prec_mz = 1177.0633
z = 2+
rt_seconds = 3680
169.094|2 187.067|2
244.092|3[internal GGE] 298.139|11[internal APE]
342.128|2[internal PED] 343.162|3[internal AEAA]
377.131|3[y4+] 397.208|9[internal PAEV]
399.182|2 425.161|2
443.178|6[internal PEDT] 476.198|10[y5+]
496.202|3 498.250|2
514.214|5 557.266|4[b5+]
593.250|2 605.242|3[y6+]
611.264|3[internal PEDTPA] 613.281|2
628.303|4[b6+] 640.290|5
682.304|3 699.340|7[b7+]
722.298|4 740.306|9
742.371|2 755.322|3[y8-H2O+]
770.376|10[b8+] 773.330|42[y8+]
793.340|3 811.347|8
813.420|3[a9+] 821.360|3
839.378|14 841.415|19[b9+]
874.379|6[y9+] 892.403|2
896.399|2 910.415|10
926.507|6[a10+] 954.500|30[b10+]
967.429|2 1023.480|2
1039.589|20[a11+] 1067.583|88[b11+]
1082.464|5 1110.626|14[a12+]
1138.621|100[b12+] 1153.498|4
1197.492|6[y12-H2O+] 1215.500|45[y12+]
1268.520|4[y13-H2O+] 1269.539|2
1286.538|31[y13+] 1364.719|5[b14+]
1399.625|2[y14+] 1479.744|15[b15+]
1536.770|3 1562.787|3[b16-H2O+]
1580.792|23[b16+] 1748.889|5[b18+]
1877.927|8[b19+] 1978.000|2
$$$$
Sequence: RAEAEAAAALIAPEDTPAEVGGED
Assignment confidence: 99%
Modified residues: none | Calculated monoisotopic mass: 2352.1081 Da | Explained intensity: 84% | Backbone bonds with an ion: 14 of 23 | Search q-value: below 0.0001 | Source protein: DNA-directed RNA polymerase subunit beta' (rpoC, A1B017) | Location: 1379-1402 | Organism: Paracoccus denitrificans | Measured neutral mass: 2352.112 Da | Stretches of unproven order: R1-E5, P13-E14, P17-A18, G21-D24

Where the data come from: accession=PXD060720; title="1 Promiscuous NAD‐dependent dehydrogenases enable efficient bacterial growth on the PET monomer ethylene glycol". The biological source of the sample is Paracoccus denitrificans SD1. Enzymatic digestion was performed using trypsin. Spectra from Orbitrap Exploris 480, fragmentation method HCD.